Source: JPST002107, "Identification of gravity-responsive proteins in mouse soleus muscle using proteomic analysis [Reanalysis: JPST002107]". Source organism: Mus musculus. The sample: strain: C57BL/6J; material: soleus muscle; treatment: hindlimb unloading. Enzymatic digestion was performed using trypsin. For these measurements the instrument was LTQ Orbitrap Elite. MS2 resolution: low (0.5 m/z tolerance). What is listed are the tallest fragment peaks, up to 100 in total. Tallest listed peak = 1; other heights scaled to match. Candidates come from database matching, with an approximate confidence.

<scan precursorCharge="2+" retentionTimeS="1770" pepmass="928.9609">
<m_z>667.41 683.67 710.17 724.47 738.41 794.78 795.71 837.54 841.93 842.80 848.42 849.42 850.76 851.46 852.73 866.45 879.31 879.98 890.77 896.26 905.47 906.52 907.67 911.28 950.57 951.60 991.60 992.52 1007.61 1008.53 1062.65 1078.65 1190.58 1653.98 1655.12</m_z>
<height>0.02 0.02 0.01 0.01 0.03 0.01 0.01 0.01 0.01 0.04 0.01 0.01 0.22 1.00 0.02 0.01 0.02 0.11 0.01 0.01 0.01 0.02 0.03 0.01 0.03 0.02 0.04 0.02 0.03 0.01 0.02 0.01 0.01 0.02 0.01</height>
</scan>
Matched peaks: 667.41 [y7], 724.47 [y8], 837.54 [y9], 991.60 [y11], 850.76 [y19(2+)], 879.31 [y20(2+)], 866.45 [b10], 1190.58 [b14], 906.52 [b11-NH3]
Putative IDs:
1. VGP(ox)P(ox)GPSGNAGPP(ox)GPP(ox)GPVGK | outside chance
2. VGPP(ox)GP(ox)SGNAGPP(ox)GPP(ox)GPVGK | outside chance
The site of the modification is ambiguous.